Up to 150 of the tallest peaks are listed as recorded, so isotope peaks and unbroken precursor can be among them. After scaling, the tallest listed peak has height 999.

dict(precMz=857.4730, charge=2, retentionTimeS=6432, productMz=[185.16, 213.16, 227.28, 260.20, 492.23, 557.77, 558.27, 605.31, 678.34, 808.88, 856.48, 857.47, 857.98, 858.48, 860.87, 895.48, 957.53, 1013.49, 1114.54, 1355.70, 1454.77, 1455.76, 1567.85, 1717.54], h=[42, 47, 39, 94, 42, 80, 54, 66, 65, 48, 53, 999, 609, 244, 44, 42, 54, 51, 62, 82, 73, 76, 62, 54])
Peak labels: y2 +LK at 260.20, b8 at 1013.49, b9 +T at 1114.54, b9^2 at 557.77, b11 +IQ at 1355.70, b11^2 at 678.34, b12 +V at 1454.77, b13 +L at 1567.85, y12-NH3 at 1455.76, b10-H2O^2 at 605.31, parent^2 at 857.47, int VL at 213.16, b9^2 M+1 at 558.27, parent^2 M+1 at 857.98, parent^2 M+2 at 858.48
First choice: LQEDRIEETIQVLK (0.90)
Formula: C74H128N20O26 | Monoisotopic mass: 1712.9309 Da | Precursor error: +0.3 ppm | Explained intensity: 86% | Backbone bonds with an ion: 5 of 13 | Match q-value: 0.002 | From protein: Exopolyphosphatase (ppx, O67040) | Location: 55-68 | Taxon: Aquifex aeolicus | Order not fixed by the main ion series: L1-E8, I10-Q11

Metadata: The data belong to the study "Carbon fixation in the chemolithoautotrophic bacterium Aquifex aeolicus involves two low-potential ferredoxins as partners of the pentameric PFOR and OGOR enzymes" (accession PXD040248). Biological source: Aquifex aeolicus. Sample details: strain: VF5; material: cells; medium: SME mineral medium with H2/CO2 and thiosulfate; time: late exponential phase; extract: soluble fraction. The peptides result from digestion with trypsin. Acquisition: HCD on Q Exactive.